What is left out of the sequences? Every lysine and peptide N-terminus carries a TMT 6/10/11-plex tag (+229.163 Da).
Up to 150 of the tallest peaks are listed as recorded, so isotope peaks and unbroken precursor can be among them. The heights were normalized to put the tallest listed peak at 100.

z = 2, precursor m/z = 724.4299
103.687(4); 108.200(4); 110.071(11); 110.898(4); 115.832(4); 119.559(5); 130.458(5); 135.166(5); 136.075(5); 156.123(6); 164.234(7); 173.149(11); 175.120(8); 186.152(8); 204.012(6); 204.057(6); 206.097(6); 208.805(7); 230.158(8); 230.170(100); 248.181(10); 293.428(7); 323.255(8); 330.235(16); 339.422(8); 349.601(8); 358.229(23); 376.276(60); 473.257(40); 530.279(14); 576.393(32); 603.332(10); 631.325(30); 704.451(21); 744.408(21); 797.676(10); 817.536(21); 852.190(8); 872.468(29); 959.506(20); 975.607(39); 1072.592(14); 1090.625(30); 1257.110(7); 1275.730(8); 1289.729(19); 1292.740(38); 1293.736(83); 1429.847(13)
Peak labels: {"376.276": "y1 +K", "576.393": "y3 +SL", "704.451": "y4 +Q", "817.536": "y5 +I", "975.607": "y7 +GT", "1090.625": "y8 +D", "358.229": "b1 +Q", "473.257": "b2 +D", "530.279": "b3 +G", "631.325": "b4 +T", "744.408": "b5 +I", "872.468": "b6 +Q", "959.506": "b7 +S", "1072.592": "b8 +L", "330.235": "a1", "603.332": "a4", "230.170": "intact tag"}
Candidate: QDGTIQSLK
Conf.: 0.99
Modified residues: only the fixed ones
Molecular formula: C57[13C]8H112N14[15N]2O20
Calculated mass: 1446.8448 Da
Error: +0.3 ppm
Share of listed intensity explained: 60%
Bonds covered: 8 of 8
Residues the ladder does not order: none

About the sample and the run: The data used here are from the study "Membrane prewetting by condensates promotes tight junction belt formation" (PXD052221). The sample was taken from Canis lupus familiaris. Experimental condition: strain: MDCK-II. Protein digestion was performed with trypsin. The instrument was Orbitrap Fusion Lumos.